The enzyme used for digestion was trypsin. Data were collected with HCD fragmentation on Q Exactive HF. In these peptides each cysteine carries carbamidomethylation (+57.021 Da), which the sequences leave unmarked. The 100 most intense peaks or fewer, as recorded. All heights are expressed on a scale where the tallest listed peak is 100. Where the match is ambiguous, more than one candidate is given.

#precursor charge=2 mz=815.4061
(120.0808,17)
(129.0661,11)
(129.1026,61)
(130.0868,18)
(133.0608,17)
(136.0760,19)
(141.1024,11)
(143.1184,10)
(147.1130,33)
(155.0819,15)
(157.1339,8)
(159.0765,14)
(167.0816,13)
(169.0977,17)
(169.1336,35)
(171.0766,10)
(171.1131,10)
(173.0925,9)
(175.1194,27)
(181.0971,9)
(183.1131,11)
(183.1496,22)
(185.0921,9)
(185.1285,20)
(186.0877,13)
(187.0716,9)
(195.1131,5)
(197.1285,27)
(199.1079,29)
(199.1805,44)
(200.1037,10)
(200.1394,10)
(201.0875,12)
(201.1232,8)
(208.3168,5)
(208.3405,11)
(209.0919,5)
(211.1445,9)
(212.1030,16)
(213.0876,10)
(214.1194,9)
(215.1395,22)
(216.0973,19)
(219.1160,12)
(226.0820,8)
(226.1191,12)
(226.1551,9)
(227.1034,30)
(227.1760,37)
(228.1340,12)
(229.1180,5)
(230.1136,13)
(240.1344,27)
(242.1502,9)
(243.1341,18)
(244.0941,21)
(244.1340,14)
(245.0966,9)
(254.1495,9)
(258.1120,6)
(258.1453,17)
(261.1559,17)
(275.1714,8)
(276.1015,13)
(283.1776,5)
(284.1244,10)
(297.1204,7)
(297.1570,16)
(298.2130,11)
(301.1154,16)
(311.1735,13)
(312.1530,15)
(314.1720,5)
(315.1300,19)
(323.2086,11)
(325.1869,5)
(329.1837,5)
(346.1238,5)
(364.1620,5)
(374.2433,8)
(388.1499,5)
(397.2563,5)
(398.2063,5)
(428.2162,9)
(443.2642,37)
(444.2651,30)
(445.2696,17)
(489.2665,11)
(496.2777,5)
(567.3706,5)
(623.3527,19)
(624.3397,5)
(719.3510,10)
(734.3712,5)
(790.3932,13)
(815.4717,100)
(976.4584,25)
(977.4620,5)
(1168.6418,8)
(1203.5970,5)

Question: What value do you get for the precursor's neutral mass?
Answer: Using (m/z − 1.00728) × 2, the mass is 1628.798 Da.

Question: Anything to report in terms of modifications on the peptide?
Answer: None to report.

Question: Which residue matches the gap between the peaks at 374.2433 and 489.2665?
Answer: Peak-to-peak difference 115.0232; matches aspartate (D), residue mass 115.0269.

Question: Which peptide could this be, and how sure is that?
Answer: {"ILAENLGEATEDLNK": "90%"}

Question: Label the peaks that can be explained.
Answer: 129.10 -> y1-H2O, 130.09 -> y1-NH3, 147.11 -> y1, 199.18 -> a2, 227.18 -> b2, 261.16 -> y2, 298.21 -> b3, 374.24 -> y3, 489.27 -> y4, 719.35 -> y6, 790.39 -> y7, 976.46 -> y9, 977.46 -> y9 13C, 1203.60 -> y11

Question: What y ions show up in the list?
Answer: y1, y2, y3, y4, y6, y7, y9 and y11.

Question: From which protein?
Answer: Vacuolar protein sorting 13 homolog C (VPS13C, A0ABI7ZRU8), residues 1343 to 1357.

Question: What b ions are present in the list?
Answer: b2 and b3.

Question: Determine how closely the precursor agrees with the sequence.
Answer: The error is -17.2 ppm, given a calculated m/z of 815.4201.